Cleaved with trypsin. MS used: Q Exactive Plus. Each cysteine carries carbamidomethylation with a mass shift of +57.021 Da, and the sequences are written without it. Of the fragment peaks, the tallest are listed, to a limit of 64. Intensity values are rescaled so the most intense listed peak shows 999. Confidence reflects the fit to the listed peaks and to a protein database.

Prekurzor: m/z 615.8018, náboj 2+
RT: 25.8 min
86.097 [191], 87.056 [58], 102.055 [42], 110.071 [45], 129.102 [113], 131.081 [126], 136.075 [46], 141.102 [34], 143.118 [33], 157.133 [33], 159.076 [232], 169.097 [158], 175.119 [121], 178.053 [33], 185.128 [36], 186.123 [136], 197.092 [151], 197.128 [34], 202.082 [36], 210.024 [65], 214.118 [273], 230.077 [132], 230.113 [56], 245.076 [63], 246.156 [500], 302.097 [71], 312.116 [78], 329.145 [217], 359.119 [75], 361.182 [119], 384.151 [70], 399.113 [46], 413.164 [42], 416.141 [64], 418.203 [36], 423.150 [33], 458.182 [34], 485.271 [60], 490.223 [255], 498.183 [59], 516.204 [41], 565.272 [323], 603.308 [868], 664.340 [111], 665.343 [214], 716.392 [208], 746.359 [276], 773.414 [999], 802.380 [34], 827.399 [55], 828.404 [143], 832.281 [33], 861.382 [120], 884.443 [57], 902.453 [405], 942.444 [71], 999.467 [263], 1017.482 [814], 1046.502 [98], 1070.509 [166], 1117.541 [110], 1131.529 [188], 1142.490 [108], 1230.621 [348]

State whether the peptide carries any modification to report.
Modifications to report: none.

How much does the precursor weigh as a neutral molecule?
1229.589 Da, which is the difference m/z − 1.00728 multiplied by 2.

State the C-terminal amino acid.
Arginine, symbol R.

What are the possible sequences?
VNDEGIIEDAR (99%)

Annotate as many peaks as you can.
86.097 imm(L/I), 87.056 imm(N), 102.055 imm(E), 175.119 y(1)+, 186.123 a(2)+, 197.092 b(2)-NH3+, 202.082 internal-ND-CO, 214.118 b(2)+, 230.077 internal-ND, 245.076 internal-DE, 246.156 y(2)+, 302.097 internal-DEG, 312.116 b(3)-NH3+, 329.145 b(3)+, 359.119 internal-NDE, 361.182 y(3)+, 416.141 internal-NDEG, 458.182 b(4)+, 490.223 y(4)+, 498.183 b(5)-NH3+, 603.308 y(5)+, 716.392 y(6)+, 773.414 y(7)+, 884.443 y(8)-H2O+, 902.453 y(8)+, 999.467 y(9)-H2O+, 1017.482 y(9)+, 1131.529 y(10)+

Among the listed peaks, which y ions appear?
y1, y2, y3, y4, y5, y6, y7, y8, y9 and y10.

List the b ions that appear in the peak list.
b2, b3 and b4.

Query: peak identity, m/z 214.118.
Identity of m/z 214.118: b(2)+ - the first 2 residues (VN), charge 1+.